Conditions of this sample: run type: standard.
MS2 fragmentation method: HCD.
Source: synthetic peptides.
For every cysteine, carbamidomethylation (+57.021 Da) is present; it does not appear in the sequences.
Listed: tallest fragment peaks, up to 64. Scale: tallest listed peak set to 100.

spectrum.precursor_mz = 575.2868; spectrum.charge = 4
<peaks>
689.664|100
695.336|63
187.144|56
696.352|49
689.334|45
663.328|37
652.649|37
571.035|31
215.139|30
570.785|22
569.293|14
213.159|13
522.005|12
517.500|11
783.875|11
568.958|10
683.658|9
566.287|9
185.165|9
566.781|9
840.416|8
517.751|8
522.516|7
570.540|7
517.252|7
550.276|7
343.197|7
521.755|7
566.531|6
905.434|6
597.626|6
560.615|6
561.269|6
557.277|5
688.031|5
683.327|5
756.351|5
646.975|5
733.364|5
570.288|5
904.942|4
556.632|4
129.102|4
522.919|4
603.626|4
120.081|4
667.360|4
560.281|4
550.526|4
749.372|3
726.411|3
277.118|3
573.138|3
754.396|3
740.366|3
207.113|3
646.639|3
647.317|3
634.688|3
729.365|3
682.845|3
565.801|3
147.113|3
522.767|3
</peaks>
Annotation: y1 = 147.11; y11++ = 682.85; y12++ = 740.37; y13++ = 783.88; y13+++ = 522.92; y14++ = 840.42; y14+++ = 560.62; y15++ = 904.94; y15+++ = 603.63; y16+++ = 652.65; y17+++ = 695.34; y17++++ = 521.76; b2 = 215.14; b3 = 343.20; y1-H2O = 129.10; a2 = 187.14; p-H2O++++ = 570.79; p-NH3++++ = 571.04; imm F = 120.08; y17++++ isotope = 522.01
Rank 1: TLQFEISDSHEKEEDLLHK
Certainty: high, 99%
Alternatives: nothing close
Elemental formula: C100H156N26O36
Calculated mass: 2297.1176 Da
Mass error: +0.2 ppm
Explained intensity: 41%
Measured neutral mass: 2297.118 Da
Residues whose order the peaks leave open: T1-L2, S9-H18